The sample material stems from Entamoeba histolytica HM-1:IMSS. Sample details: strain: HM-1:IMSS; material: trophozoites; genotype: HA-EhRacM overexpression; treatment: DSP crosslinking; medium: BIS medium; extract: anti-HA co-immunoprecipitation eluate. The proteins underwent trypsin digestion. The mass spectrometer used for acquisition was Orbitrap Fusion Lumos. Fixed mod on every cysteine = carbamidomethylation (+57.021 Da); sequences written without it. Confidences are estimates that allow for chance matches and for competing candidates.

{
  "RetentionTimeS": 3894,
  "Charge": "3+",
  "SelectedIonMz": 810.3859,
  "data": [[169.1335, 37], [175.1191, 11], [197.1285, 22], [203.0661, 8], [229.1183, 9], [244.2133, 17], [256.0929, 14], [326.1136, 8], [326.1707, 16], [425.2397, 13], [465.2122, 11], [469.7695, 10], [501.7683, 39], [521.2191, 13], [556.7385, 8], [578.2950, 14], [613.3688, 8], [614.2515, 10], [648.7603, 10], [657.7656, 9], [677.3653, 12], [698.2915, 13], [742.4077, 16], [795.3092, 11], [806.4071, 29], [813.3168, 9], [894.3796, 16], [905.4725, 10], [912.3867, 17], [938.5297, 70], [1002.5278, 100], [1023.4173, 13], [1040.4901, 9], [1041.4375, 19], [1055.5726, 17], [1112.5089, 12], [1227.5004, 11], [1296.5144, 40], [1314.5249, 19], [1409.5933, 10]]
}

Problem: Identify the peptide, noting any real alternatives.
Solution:
#1 ENM[+15.9949]AHVDVEADSIPVEVLNGM[+15.9949]K (99%)

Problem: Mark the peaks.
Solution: 1002.5278: y9, 938.5297: y9-CH4SO, 1296.5144: b12-H2O, 501.7683: y9++, 169.1335: int. PV-CO, 806.4071: y7, 197.1285: int. PV, 1041.4375: b9, 1314.5249: b12, 912.3867: b8, 326.1707: int. PVE, 894.3796: b8-H2O, 742.4077: y7-CH4SO, 578.2950: y5, 521.2191: b9++, 1023.4173: b9-H2O, 698.2915: b6, 425.2397: int. PVEV, 677.3653: y6, 465.2122: y4, 795.3092: b7-H2O, 1227.5004: b11, 905.4725: y8, 469.7695: y9-CH4SO++, 1409.5933: b13-H2O, 648.7603: b12-H2O++, 614.2515: b11++, 657.7656: b12++, 229.1183: int. VE, 813.3168: b7, 203.0661: int. DS, 556.7385: b10++, 613.3688: y6-CH4SO

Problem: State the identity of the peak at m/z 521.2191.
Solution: m/z 521.2191, ion b9++, the first 9 residues (ENMAHVDVE), charge 2+.

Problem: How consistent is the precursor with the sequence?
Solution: Theoretical m/z = 810.3823, thus error = +4.5 ppm.

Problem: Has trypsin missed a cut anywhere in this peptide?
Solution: No.